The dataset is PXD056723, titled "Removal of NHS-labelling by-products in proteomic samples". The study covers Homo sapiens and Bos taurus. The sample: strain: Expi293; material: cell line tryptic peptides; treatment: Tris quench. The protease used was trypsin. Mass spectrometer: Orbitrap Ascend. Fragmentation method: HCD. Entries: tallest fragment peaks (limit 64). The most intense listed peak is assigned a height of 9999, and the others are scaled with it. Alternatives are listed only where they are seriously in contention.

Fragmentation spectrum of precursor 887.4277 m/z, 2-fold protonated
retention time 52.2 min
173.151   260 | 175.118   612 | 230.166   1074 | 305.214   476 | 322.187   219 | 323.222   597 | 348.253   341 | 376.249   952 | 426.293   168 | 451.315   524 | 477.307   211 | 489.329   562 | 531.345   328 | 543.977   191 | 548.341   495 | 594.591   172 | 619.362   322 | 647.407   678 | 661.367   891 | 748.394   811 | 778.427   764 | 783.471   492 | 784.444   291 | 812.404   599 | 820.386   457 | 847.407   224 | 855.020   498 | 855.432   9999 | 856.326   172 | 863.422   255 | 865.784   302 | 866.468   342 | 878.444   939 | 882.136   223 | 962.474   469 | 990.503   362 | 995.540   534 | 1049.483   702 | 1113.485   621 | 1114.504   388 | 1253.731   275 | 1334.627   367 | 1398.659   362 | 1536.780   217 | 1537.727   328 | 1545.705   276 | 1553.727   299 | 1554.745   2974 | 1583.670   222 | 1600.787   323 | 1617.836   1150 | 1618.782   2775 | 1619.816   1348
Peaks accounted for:
175.118,y1
305.214,intact tag
348.253,a1
376.249,b1
489.329,b2
748.394,y6-CH4SO
812.404,y6
855.432,parent-CH4SO²⁺
863.422,y7-CH4SO
878.444,parent-H2O²⁺
962.474,b7
1049.483,y9-CH4SO
1113.485,y9
1334.627,y12-CH4SO
Peptide candidates:
* [TMTpro]-AIGDGEDEM[Oxidation]LFTR	probable
Mods: a TMTpro tag on the N-terminus and oxidation on M9; Precursor mass error: -9.4 ppm; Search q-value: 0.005; Taxon: Homo sapiens; Neutral mass: 1772.841 Da; Residues the ladder does not order: G3-D4, G5-D7, E8-T12